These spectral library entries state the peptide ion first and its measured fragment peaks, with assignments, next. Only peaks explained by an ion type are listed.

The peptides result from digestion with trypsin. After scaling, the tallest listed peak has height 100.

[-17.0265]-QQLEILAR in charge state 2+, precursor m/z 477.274
```text
472.319(100) <y4>
601.368(96) <y5>
359.240(83) <y3>
240.098(60) <b2>
714.452(56) <y6>
353.180(52) <b3>
175.119(46) <y1>
246.156(43) <y2>
325.185(28) <a3>
212.103(22) <a2>
583.361(22) <y5-H2O>
229.128(11) <y2-NH3>
```
Estimated probability: 99%

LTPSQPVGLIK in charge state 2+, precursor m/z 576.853
```text
938.569(100) <y9>
626.424(63) <y6>
841.513(44) <y8>
187.144(23) <a2>
737.457(16) <y7-NH3>
295.141(15) <int PSQ-H2O>
147.113(15) <y1>
215.138(13) <b2>
197.128(12) <b2-H2O>
754.485(10) <y7>
157.099(9) <int VG>
430.298(9) <y4>
313.151(8) <int PSQ>
367.235(8) <int PVGL>
260.197(6) <y2>
```
Estimated probability: 99%

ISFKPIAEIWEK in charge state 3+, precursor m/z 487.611
```text
129.102(100) <y1-H2O>
985.535(72) <y8>
462.235(16) <y3>
775.398(15) <y6>
173.126(12) <a2>
159.090(11) <immonium W>
1113.630(10) <y9>
575.321(10) <y4>
411.227(10) <int PIAE>
120.081(10) <immonium F>
147.113(9) <y1>
704.360(7) <y5>
888.489(6) <y7>
```
Estimated probability: 99%